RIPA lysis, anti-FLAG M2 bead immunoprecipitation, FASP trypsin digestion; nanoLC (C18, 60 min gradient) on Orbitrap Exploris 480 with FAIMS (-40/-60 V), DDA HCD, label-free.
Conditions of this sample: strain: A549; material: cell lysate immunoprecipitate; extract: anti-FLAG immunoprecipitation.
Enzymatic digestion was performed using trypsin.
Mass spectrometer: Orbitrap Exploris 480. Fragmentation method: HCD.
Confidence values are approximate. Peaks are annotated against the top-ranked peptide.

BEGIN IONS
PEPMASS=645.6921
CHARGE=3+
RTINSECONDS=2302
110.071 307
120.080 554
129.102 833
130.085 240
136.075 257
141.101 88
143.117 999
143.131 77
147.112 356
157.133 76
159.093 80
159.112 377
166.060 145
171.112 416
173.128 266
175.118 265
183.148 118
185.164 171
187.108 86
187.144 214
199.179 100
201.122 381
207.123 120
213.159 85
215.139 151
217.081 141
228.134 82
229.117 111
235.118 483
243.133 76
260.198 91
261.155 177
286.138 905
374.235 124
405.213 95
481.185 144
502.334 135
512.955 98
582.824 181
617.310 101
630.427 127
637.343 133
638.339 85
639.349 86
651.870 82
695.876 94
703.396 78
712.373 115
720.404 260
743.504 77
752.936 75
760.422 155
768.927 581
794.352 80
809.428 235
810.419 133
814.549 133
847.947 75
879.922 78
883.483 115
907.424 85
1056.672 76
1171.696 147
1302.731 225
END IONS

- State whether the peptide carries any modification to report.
  No modification to report.

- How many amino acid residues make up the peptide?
  It has 17 residues.

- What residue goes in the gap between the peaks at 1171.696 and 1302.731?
  Gap 131.035: methionine (M), residue mass 131.040.

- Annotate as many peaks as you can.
  147.112: y_1 +K; 261.155: y_2 +N; 374.235: y_3 +L; 502.334: y_4 +K; 630.427: y_5 +K; 743.504: y_6 +L; 814.549: y_7 +A; 1056.672: y_9 +IE; 1171.696: y_10 +D; 1302.731: y_11 +M; 651.870: y_11^2; 720.404: y_12^2 +H; 768.927: y_13^2 +P; 171.112: b_2 +AV; 286.138: b_3 +D; 129.102: y_1-H2O; 130.085: y_1-NH3; 760.422: y_13-NH3^2; 143.117: a_2; 201.122: int(DI-CO); 207.123: int(PH-CO); 215.139: int(IE-CO); 228.134: int(LN); 229.117: int(DI); 235.118: int(PH); 243.133: int(IE); 481.185: int(PHMD); 110.071: H immonium

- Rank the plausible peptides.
  AVDIPHMDIEALKKLNK - 99%

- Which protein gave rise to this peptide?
  Large ribosomal subunit protein uL1 (RPL10A, P62906), residues 79 to 95.